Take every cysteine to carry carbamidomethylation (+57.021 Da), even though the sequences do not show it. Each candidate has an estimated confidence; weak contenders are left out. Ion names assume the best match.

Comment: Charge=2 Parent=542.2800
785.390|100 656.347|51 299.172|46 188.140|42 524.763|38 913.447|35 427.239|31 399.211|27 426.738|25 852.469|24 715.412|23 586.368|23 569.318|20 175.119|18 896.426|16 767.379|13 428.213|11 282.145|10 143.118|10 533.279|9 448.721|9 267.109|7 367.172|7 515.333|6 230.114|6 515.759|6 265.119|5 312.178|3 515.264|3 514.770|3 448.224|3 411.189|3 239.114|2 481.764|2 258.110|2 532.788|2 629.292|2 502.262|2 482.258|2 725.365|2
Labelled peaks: 785.390 = y7 | 656.347 = y6 | 299.172 = b2 | 913.447 = y8 | 399.211 = y3 | 569.318 = y5 | 175.119 = y1 | 896.426 = y8-NH3 | 767.379 = y7-H2O | 428.213 = b3 | 282.145 = b2-NH3 | 143.118 = a1 | 533.279 = prec-H2O^2+ | 230.114 = QE-CO internal | 312.178 = y2 | 448.224 = y8-H2O^2+ | 411.189 = b3-NH3 | 258.110 = QE internal
Best candidate: (+42.01)-KQESGISHR
Chance of being right: 90%
Competing matches: K(+42.01)QESGISHR, 10%
These differ only in where the modification sits.
Mods: acetylation on the N-terminus
Formula: C44H74N16O16
Calculated mass: 1082.5469 Da
Mass error: -1.3 ppm
Matched intensity: 59%
Bond coverage: 7 of 8
Species: Homo sapiens
Neutral mass: 1082.545 Da
Order taken from the database: G5-I6

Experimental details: Sample organism: Homo sapiens. Sample conditions: run type: fraction series; strain: Jurkat; material: cell lysate; extract: ubiquitinated peptides (COFRADIC enrichment); method: Q Exactive. Protease for the digest: trypsin. The peptide ions were fragmented by HCD.